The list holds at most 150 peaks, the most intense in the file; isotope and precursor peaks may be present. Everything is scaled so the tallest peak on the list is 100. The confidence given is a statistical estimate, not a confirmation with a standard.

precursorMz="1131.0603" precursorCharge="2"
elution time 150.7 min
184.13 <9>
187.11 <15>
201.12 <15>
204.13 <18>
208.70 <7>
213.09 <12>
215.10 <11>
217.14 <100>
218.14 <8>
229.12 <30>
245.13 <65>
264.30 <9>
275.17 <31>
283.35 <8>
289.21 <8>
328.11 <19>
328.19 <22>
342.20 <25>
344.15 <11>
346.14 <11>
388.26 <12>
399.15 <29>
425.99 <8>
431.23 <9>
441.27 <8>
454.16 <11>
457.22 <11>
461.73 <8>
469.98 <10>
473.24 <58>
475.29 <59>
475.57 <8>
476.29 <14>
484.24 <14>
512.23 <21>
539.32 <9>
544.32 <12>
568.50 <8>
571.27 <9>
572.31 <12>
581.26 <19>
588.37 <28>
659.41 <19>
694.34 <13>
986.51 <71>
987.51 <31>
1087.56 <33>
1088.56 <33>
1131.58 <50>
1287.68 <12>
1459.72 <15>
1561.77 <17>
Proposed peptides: {"MILDVETDGSITPDDAISLAGK": "99%"}
Mods: none; Intensity explained: 77%; Bond coverage: 13 of 21; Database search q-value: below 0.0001; Protein: DNA-directed RNA polymerase subunit alpha (rpoA, Q8KAJ8)
Peak annotations: 187.11 = y_2-NH3; 201.12 = SI internal; 204.13 = y_2; 213.09 = PD internal; 215.10 = DV internal; 217.14 = a_2; 218.14 = a_2 13C; 229.12 = LD internal; 245.13 = b_2; 275.17 = y_3; 328.11 = PDD internal; 328.19 = LDV internal; 342.20 = ILD internal; 344.15 = DVE internal; 388.26 = y_4; 399.15 = PDDA internal; 441.27 = ILDV internal; 473.24 = b_4; 475.29 = y_5; 476.29 = y_5 13C; 512.23 = PDDAI internal; 544.32 = a_5; 572.31 = b_5; 588.37 = y_6; 659.41 = y_7; 986.51 = y_10; 987.51 = y_10 13C; 1087.56 = y_11; 1088.56 = y_11 13C; 1287.68 = y_13; 1459.72 = y_15

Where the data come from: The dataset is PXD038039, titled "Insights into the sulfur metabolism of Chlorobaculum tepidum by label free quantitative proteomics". The specimen is from Chlorobaculum tepidum TLS. The sample: material: whole cell lysate; time: 20 hours post incubation. Digestion of the proteins employed trypsin. Tandem mass spectra were obtained by HCD.